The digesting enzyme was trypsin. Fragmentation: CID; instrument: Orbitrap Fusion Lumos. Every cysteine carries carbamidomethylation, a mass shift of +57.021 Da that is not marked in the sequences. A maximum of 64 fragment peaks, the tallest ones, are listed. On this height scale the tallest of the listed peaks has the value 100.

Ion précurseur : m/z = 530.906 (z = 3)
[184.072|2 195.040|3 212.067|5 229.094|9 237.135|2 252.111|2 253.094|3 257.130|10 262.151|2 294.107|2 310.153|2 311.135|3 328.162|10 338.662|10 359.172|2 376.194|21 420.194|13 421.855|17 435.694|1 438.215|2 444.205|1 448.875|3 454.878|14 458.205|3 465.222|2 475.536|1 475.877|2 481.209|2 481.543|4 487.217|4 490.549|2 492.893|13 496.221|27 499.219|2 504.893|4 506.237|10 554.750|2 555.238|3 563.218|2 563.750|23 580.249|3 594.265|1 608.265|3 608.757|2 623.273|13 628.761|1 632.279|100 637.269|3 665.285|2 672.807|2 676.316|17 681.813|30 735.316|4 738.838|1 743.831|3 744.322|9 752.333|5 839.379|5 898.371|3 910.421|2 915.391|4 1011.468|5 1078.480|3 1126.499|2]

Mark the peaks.
262.151  y2
376.194  y3
257.130  y4++
676.316  y5
338.662  y5++
839.379  y6
420.194  y6++
910.421  y7
1011.468  y8
506.237  y8++
1126.499  y9
563.750  y9++
632.279  y10++
421.855  y10+++
681.813  y11++
454.878  y11+++
738.838  y12++
492.893  y12+++
229.094  b2
328.162  b3
465.222  b4
580.249  b5
752.333  b7
915.391  b8
458.205  b8++
608.265  b10++
665.285  b11++
359.172  y3-NH3
554.750  y9-H2O++
555.238  y9-NH3++
623.273  y10-H2O++
672.807  y11-H2O++
212.067  b2-NH3
310.153  b3-H2O
311.135  b3-NH3
563.218  b5-NH3
898.371  b8-NH3
237.135  internal VH
252.111  internal HN
253.094  internal HD
499.219  internal TAYY

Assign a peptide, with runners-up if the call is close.
NNVHDTAYYHNSR, probability 0.99